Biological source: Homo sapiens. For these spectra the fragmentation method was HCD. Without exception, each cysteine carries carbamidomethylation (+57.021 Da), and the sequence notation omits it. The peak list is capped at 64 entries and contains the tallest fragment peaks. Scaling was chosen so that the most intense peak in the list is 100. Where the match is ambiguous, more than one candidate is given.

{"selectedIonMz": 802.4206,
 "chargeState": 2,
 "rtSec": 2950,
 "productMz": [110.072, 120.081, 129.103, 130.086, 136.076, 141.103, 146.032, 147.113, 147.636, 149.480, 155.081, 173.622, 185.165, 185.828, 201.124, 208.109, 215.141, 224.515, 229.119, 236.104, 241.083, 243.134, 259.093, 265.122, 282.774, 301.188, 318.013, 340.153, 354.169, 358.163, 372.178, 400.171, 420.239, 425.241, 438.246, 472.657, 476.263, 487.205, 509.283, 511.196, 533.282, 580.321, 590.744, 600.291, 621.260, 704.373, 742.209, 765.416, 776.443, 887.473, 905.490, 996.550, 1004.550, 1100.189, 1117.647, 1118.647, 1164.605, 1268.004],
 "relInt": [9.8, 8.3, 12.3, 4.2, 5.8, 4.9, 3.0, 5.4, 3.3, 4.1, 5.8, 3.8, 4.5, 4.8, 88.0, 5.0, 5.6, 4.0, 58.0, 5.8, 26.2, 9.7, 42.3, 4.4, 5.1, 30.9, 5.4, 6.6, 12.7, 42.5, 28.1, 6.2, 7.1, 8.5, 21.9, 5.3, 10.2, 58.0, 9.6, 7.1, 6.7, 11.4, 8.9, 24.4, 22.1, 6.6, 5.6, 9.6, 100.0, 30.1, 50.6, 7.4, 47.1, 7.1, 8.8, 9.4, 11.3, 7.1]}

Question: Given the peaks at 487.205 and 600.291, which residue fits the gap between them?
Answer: A difference of 113.086 is observed; it matches leucine or isoleucine (L/I), residue mass 113.084.

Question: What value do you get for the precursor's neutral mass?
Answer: By the relation M = (m/z − 1.00728) × 2, M is 1602.827 Da.

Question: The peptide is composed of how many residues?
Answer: Residue count: 15.

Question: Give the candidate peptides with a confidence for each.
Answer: DIEELVEPVAAHGPK, firm

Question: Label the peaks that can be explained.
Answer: 147.11 [y1], 301.19 [y3], 438.25 [y4], 509.28 [y5], 580.32 [y6], 776.44 [y8], 905.49 [y9], 1004.55 [y10], 1117.65 [y11], 229.12 [b2], 358.16 [b3], 487.21 [b4], 600.29 [b5], 129.10 [y1-H2O], 130.09 [y1-NH3], 420.24 [y4-H2O], 887.47 [y9-H2O], 340.15 [b3-H2O], 201.12 [a2], 155.08 [int. GP], 215.14 [int. IE-CO], 241.08 [int. EE-H2O], 243.13 [int. IE], 259.09 [int. EE], 354.17 [int. IEE-H2O], 372.18 [int. IEE], 425.24 [int. VEPV], 476.26 [int. PVAAH], 533.28 [int. PVAAHG], 110.07 [imm(H)], 1118.65 [y11 isotope]

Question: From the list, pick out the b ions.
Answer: b2, b3, b4 and b5.

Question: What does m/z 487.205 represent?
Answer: At m/z 487.205: b4, corresponding to the first 4 residues (DIEE), charge 1+.

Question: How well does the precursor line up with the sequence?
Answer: The error is +0.8 ppm, given a calculated m/z of 802.4199.